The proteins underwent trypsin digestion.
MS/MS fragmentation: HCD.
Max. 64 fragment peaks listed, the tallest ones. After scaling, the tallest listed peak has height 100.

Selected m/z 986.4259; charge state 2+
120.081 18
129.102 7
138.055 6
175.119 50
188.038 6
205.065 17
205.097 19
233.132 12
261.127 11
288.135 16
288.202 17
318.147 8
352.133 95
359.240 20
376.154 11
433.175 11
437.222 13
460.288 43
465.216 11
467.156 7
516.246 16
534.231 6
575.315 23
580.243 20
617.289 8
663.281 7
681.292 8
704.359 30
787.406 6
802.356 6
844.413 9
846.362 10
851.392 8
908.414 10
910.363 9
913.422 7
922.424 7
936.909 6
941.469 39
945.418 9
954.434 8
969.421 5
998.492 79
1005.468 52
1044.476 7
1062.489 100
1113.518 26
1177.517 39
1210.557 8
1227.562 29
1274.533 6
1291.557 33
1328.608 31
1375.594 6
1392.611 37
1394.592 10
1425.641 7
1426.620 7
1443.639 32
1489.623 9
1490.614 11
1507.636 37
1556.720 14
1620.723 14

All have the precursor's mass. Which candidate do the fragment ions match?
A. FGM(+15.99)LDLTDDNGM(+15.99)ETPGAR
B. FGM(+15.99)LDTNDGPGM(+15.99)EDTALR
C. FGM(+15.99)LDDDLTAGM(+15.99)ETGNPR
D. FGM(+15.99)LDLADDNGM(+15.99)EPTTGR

Candidate B.

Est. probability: 99%
Peaks accounted for:
- F immonium, 120.08
- y1, 175.12
- int. GM(+15.99), 205.07
- b2, 205.10
- int. M(+15.99)L-CO, 233.13
- int. M(+15.99)L, 261.13
- b3-CH4SO, 288.14
- y2, 288.20
- int. GM(+15.99)L, 318.15
- b3, 352.13
- y3, 359.24
- int. M(+15.99)LD, 376.15
- int. GM(+15.99)LD, 433.18
- a4, 437.22
- y4, 460.29
- b4, 465.22
- b5-CH4SO, 516.25
- y5, 575.32
- b5, 580.24
- b6-CH4SO, 617.29
- b6-H2O, 663.28
- b6, 681.29
- y6, 704.36
- y15-NH3(2+), 802.36
- y8-CH4SO, 844.41
- b8-CH4SO, 846.36
- y7, 851.39
- y8, 908.41
- b8, 910.36
- y9-CH4SO, 941.47
- y10-CH4SO, 998.49
- y9, 1005.47
- y10-H2O, 1044.48
- y10, 1062.49
- y11-CH4SO, 1113.52
- y11, 1177.52
- y12-CH4SO, 1227.56
- y12-NH3, 1274.53
- y12, 1291.56
- y13-CH4SO, 1328.61
- y13, 1392.61
- y14-CH4SO, 1443.64
- y14-H2O, 1489.62
- y14-NH3, 1490.61
- y14, 1507.64
- y15-CH4SO, 1556.72
- y15, 1620.72